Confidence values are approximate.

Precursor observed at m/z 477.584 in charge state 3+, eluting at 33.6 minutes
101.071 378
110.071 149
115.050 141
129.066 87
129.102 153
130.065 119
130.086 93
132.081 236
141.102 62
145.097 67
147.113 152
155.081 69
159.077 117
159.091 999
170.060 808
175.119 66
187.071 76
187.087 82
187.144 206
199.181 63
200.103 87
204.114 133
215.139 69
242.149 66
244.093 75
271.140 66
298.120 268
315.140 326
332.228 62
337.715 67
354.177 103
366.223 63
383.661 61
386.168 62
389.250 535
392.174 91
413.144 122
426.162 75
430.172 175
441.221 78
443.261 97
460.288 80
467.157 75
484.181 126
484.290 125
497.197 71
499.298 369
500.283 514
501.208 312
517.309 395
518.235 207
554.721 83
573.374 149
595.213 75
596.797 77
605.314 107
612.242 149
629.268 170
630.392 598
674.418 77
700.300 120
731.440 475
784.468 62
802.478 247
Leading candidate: WQDAQATLQK(gg)K
Confidence: 0.99
Chemical formula: C62H99N19O20 | Calculated mass: 1429.7314 Da | Share of listed intensity explained: 65% | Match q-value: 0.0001 | From protein: Sorting nexin-1 (Snx1, Q9WV80) | Taxon: Mus musculus | Neutral mass: 1429.730 Da
Interpreted peaks:
y1 147.113
y2 389.250
y3 517.309
y4 630.392
y5 731.440
y5 2+ 366.223
y6 802.478
b3 430.172
b4 501.208
b5 629.268
b6 700.300
y1-H2O 129.102
y1-NH3 130.086
y3-H2O 499.298
y3-NH3 500.283
y6-H2O 784.468
b2-NH3 298.120
b3-NH3 413.144
b4-NH3 484.181
b5-NH3 612.242
int DA-CO 159.077
int DA 187.071
int TL-CO 187.144
int AQ 200.103
int TL 215.139
int LQ 242.149
int QD 244.093
int AQA 271.140
int DAQA 386.168
int LQK(gg) 484.290
imm. Q 101.071
imm. W 159.091

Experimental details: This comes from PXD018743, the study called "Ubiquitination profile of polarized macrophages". Source species: Mus musculus. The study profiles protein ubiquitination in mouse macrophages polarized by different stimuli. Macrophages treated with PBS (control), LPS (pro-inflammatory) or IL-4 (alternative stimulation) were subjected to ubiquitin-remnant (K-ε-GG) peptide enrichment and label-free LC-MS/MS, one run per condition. Recorded for this sample: material: macrophages; treatment: lipopolysaccharide; extract: K-ε-GG ubiquitin remnant peptide enrichment. Proteolysis was carried out with trypsin. MS2 spectra: HCD, acquired on Q Exactive.